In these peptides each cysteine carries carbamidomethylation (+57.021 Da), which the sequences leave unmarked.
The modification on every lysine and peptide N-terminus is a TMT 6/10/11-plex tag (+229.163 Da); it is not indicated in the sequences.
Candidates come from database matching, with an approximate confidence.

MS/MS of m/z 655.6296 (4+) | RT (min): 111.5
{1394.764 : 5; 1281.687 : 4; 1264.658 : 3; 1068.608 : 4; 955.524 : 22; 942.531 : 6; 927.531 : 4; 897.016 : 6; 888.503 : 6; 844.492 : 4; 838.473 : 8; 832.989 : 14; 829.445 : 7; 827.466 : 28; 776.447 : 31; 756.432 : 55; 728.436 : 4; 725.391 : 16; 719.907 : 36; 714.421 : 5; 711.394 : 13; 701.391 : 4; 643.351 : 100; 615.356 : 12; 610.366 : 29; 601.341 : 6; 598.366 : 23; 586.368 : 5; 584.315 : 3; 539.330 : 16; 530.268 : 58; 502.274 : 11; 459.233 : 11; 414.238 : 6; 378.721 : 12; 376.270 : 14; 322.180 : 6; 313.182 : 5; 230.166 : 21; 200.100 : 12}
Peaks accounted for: 376.270 = y1; 539.330 = y2; 610.366 = y3; 725.391 = y4; 838.473 = y5; 598.366 = y6++; 719.907 = y8++; 776.447 = y9++; 832.989 = y10++; 897.016 = y11++; 459.233 = b2; 530.268 = b3; 643.351 = b4; 756.432 = b5; 827.466 = b6; 955.524 = b7; 1068.608 = b8; 711.394 = y8-NH3++; 888.503 = y11-NH3++; 502.274 = a3; 615.356 = a4; 728.436 = a5; 927.531 = a7; 200.100 = internal AQ; 313.182 = internal LAQ; 586.368 = internal DKL; 601.341 = internal QDK; 701.391 = internal DKLD; 714.421 = internal IQDK; 230.166 = tag ion
Likeliest peptide: DNALLAQLIQDKLDAYK (confident)
Modifications: only the fixed ones
Error: -13.7 ppm
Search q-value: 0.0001
Protein match: Syntaxin-binding protein 1 (Stxbp1, O08599)
Residues: 197-213
Residues the ladder does not order: D1-N2, Q10-D11

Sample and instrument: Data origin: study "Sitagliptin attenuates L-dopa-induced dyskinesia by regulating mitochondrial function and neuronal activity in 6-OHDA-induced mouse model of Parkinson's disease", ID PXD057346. The sample was obtained from Mus musculus. The sample: run type: fraction series; material: striatum; mixed conditions: vehicle + L-dopa and sitagliptin + L-dopa; fraction: fraction 01. Digestion protease: trypsin. Mass spectrometer Orbitrap Exploris 240, fragmentation HCD.